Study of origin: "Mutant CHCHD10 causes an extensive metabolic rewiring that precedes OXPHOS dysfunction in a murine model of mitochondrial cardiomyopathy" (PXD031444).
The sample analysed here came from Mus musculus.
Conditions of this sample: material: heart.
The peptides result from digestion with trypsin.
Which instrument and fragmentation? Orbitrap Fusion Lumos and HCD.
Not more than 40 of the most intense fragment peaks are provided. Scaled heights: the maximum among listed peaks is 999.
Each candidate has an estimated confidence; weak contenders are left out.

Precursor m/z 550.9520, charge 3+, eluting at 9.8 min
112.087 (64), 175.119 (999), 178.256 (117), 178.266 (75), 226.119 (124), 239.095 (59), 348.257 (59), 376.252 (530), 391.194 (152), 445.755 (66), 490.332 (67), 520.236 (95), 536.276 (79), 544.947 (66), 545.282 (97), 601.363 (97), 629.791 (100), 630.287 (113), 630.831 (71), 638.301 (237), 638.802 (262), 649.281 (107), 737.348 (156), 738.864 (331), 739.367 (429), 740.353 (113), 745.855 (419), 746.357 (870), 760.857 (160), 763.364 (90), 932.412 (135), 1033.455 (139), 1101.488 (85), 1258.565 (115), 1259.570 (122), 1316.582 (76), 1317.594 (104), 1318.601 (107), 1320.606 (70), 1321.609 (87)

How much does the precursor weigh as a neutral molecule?
The neutral mass is 1649.834 Da, from (m/z − 1.00728) × 3.

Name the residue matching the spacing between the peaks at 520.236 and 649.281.
A residue mass of 129.043, that of glutamate (E), matches the observed gap of 129.045.

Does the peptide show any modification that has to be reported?
Yes. Mods: a TMTpro tag on the N-terminus.

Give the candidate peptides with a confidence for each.
(+304.21)-APQTGSREETDR (0.99)

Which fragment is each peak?
175.12 (y1); 391.19 (y3); 520.24 (y4); 649.28 (y5); 638.30 (y11^2); 376.25 (b1); 601.36 (b3); 630.83 (b9^2); 738.86 (b11^2); 932.41 (y8-NH3); 1033.46 (y9-NH3); 1258.57 (y11-NH3); 629.79 (y11-NH3^2); 348.26 (a1); 544.95 (precursor-H2O^3); 226.12 (int(PQ)); 112.09 (Imm-R-NH3); 545.28 (precursor-H2O^3+i); 630.29 (y11-NH3^2+i); 638.80 (y11^2+i); 739.37 (b11^2+i); 1259.57 (y11-NH3+i)

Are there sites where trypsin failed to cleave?
1 left uncut: after R7.